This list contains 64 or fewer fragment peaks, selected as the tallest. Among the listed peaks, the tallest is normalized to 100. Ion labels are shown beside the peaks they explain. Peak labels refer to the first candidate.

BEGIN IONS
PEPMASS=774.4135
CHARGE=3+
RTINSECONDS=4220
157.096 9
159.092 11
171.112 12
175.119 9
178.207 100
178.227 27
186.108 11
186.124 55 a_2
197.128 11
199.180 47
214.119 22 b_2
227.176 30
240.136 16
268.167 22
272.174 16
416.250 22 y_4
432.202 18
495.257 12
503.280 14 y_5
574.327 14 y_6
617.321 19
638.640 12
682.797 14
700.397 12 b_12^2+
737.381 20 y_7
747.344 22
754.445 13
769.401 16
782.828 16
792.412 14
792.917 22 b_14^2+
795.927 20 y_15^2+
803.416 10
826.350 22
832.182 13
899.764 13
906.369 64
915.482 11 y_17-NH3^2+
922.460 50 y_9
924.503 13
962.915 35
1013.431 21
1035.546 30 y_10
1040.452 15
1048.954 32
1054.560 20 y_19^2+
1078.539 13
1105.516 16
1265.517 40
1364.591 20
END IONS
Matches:
  NVNFQKAINEKLGQYASPTAK: probable
Chemical formula: C103H165N29O32; Calculated monoisotopic mass: 2320.2175 Da; Share of listed intensity explained: 28%; Cleavages seen: 8 of 20; Order taken from the database: N1-V2, N3-K6, A7-K11, G13-Q14, P18-K21
Probably mixed in: LLATLC[Carbamidomethyl]SAEVC[Carbamidomethyl]QC[Carbamidomethyl]AEGKC[Carbamidomethyl]PR/3 at m/z 775.03, with y_1 175.12, b_2 227.18, y_2 272.17, y_3 432.20, y_5 617.32, y_10 1265.52, y_11 1364.59

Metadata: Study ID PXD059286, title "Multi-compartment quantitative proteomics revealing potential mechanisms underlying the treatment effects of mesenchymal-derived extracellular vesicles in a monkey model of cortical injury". Sample source (organism): Macaca mulatta. The protease used was trypsin. Spectra were recorded on Orbitrap Fusion Lumos using HCD fragmentation.